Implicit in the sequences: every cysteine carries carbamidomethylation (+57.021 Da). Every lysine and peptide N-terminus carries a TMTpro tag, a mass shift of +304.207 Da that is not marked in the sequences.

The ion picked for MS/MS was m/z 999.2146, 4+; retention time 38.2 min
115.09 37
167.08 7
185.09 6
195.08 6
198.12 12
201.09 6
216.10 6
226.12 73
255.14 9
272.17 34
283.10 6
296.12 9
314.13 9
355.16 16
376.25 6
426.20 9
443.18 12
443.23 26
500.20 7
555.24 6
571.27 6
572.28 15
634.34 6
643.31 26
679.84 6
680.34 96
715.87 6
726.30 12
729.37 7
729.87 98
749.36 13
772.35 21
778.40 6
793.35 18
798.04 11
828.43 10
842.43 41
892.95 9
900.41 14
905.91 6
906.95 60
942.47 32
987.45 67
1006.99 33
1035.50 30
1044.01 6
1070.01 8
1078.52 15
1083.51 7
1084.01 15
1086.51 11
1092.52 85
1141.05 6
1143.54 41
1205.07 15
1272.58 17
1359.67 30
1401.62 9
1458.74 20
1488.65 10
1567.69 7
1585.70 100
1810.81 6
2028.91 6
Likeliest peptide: AEEDRPLEDVPQEAEGNPQPSEEGVSQEAEGNPR, confident, 99%
Formula: C158[13C]7H258N46[15N]2O67; Share of listed intensity explained: 89%; Bonds covered: 26 of 33; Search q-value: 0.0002; Taxon: Homo sapiens; Precursor neutral mass: 3992.829 Da; Stretches of unproven order: R5-D9, G31-N32, P33-R34
Interpreted peaks:
internal PS-H2O 167.08
internal PS 185.09
internal PQ-CO 198.12
internal EA 201.09
internal SQ 216.10
internal PQ 226.12
y2-NH3 255.14
y2 272.17
internal PSE-H2O 296.12
internal PSE 314.13
internal PQE 355.16
b1 376.25
internal PQEA 426.20
internal PSEE 443.18
y4 443.23
internal PSEEG 500.20
internal PQEAE 555.24
y5 572.28
b3 634.34
y6 643.31
b9²⁺ 680.34
b10²⁺ 729.87
b4 749.36
y7 772.35
b11²⁺ 778.40
y15²⁺ 793.35
b12²⁺ 842.43
y8 900.41
y17²⁺ 905.91
b13²⁺ 906.95
b14²⁺ 942.47
y9 987.45
b15²⁺ 1006.99
b16²⁺ 1035.50
b17-H2O²⁺ 1083.51
b17-NH3²⁺ 1084.01
y10 1086.51
b17²⁺ 1092.52
b18²⁺ 1141.05
y11 1143.54
b19²⁺ 1205.07
y12 1272.58
b9 1359.67
y13 1401.62
b10 1458.74
y14 1488.65
y15-H2O 1567.69
y15 1585.70
y17 1810.81

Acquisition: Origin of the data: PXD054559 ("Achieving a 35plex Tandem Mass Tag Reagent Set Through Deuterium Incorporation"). Organism(s): Homo sapiens. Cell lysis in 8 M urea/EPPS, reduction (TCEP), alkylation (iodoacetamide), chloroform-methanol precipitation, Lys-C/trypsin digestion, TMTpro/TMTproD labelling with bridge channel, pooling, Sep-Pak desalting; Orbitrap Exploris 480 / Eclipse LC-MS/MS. Conditions of this sample: material: cells. Cleaved with trypsin. Note that fragmentation was by HCD.